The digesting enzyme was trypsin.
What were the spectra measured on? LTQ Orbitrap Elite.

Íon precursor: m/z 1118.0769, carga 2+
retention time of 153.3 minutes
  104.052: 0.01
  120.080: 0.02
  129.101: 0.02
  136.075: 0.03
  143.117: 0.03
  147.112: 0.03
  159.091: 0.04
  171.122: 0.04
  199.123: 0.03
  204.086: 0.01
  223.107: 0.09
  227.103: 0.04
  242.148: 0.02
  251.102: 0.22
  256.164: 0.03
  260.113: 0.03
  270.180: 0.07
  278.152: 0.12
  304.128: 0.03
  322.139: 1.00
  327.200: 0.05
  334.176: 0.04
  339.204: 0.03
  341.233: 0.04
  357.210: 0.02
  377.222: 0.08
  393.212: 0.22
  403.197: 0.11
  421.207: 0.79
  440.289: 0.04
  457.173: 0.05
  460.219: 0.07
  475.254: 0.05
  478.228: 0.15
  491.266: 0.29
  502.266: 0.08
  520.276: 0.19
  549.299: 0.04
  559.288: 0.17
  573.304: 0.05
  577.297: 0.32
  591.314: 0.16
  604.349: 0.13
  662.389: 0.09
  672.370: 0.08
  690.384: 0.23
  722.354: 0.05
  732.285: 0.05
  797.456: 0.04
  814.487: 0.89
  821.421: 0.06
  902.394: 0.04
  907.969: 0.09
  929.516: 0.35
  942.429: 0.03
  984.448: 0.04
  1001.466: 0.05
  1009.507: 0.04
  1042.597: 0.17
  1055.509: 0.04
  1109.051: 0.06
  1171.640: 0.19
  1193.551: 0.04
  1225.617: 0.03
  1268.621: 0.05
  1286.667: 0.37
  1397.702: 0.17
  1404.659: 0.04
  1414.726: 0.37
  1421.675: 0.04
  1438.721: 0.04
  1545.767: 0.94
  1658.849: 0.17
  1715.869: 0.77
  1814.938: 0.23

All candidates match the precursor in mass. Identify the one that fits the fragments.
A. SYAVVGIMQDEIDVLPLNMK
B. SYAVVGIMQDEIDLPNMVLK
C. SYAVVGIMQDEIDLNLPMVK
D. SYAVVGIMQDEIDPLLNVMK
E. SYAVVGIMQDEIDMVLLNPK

SYAVVGIMQDEIDPLLNVMK, labeled D. How many b and y ions does each candidate match? 22 for A, 22 for B, 22 for C, 24 for D and 21 for E.

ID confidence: 99%
Fragment matches: 147.11 y1, 278.15 y2, 377.22 y3, 491.27 y4, 604.35 y5, 814.49 y7, 929.52 y8, 1042.60 y9, 1171.64 y10, 1286.67 y11, 1414.73 y12, 1545.77 y13, 1658.85 y14, 1715.87 y15, 1814.94 y16, 907.97 y16++, 251.10 b2, 322.14 b3, 421.21 b4, 520.28 b5, 577.30 b6, 690.38 b7, 821.42 b8, 1193.55 b11, 129.10 y1-H2O, 797.46 y7-NH3, 1397.70 y12-NH3, 304.13 b3-H2O, 403.20 b4-H2O, 502.27 b5-H2O, 559.29 b6-H2O, 672.37 b7-H2O, 223.11 a2, 393.21 a4, 549.30 a6, 662.39 a7, 256.16 internal-VVG, 270.18 internal-AVV, 327.20 internal-LNV, 334.18 internal-YAV, 440.29 internal-LLNV, 104.05 M immonium, 136.08 Y immonium